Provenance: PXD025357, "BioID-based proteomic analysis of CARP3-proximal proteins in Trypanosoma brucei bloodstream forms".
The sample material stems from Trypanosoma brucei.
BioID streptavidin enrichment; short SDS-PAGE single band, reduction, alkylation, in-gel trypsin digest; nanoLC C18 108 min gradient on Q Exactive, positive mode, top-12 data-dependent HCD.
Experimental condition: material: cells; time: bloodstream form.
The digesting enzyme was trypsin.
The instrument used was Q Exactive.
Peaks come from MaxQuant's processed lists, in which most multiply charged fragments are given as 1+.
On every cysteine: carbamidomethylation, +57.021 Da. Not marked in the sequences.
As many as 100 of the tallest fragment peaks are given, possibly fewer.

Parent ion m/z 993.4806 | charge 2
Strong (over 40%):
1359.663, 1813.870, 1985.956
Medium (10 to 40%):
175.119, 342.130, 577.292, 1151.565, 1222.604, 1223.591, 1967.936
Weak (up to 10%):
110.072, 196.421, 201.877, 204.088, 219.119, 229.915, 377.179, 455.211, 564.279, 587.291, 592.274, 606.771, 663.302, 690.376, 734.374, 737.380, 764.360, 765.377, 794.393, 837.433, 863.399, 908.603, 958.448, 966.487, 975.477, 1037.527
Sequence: ATPEDLHANAEFISLSDR
P(correct): 99%
Runners-up: -
Mods: none
Molecular formula: C85H132N24O31
Precursor mass error: -1.2 ppm
Cleavages seen: 11 of 17
Source protein: Acetyl-CoA carboxylase, putative (Tb08.10K10.720, Q57YR7)
Neutral mass: 1984.947 Da
What each peak is:
1813.870,y16
1359.663,y12
1985.956,precursor
1151.565,y10
1222.604,y11
342.130,PED internal
175.119,y1
577.292,y5
966.487,y8
690.376,y6
592.274,PEDLH internal
110.072,H immonium
1037.527,y9
794.393,y14++
377.179,y3
764.360,b7
455.211,PEDL internal